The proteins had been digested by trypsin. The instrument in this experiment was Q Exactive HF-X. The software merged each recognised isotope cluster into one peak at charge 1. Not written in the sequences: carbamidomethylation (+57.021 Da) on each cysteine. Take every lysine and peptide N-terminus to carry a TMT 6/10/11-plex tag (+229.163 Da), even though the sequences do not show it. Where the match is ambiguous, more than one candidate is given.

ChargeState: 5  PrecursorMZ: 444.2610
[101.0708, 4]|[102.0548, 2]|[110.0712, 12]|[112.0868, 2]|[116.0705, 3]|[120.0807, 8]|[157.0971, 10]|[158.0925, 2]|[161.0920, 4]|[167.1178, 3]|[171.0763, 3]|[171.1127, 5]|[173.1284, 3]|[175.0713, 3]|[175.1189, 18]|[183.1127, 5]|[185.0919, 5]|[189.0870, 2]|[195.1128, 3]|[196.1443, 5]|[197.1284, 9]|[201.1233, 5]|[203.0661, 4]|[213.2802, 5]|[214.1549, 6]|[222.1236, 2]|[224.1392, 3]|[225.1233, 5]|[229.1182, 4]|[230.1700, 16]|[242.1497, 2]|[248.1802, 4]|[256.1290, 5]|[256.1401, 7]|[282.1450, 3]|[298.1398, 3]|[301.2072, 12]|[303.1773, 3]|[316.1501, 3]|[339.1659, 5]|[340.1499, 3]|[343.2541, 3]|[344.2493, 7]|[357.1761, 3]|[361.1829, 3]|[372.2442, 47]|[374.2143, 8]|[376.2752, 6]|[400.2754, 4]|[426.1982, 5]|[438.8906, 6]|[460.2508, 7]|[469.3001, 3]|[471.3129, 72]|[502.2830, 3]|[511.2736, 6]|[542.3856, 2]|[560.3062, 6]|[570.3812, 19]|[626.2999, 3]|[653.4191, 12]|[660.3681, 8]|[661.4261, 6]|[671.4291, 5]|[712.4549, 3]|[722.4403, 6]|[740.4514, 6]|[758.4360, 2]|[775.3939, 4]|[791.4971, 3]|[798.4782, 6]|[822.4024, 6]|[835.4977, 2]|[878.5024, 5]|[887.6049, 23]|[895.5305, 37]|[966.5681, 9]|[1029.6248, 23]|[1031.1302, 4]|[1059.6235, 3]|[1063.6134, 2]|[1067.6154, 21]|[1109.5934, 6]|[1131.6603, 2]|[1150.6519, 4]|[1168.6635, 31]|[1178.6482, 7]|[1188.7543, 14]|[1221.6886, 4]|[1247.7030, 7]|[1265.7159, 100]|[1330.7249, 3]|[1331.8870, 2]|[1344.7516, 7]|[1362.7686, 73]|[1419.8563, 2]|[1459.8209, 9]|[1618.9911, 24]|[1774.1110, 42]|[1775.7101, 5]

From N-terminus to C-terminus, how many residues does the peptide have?
The peptide is 17 residues long.

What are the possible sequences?
1) AAVVTSPPPTTAPHKER, probability 0.99

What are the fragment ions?
- 175.1189: y1 +R
- 798.4782: y4 +HKE
- 895.5305: y5 +P
- 966.5681: y6 +A
- 1067.6154: y7 +T
- 1168.6635: y8 +T
- 1265.7159: y9 +P
- 1362.7686: y10 +P
- 1459.8209: y11 +P
- 301.2072: b1 +A
- 372.2442: b2 +A
- 471.3129: b3 +V
- 570.3812: b4 +V
- 671.4291: b5 +T
- 158.0925: y1-NH3
- 878.5024: y5-NH3
- 1247.7030: y9-H2O
- 1344.7516: y10-H2O
- 653.4191: b5-H2O
- 740.4514: b6-H2O
- 344.2493: a2
- 542.3856: a4
- 157.0971: SP-CO internal
- 161.0920: TS-CO internal
- 167.1178: PP-CO internal
- 171.0763: TS-H2O internal
- 171.1127: AV internal
- 173.1284: VT-CO internal
- 183.1127: VT-H2O internal
- 185.0919: SP internal
- 189.0870: TS internal
- 195.1128: PP internal
- 201.1233: VT internal
- 282.1450: SPP internal
- 102.0548: Imm-E
- 110.0712: Imm-H
- 112.0868: Imm-R-NH3
- 230.1700: whole tag

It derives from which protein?
Alpha-adducin (ADD1, P35611), residues 7 to 23.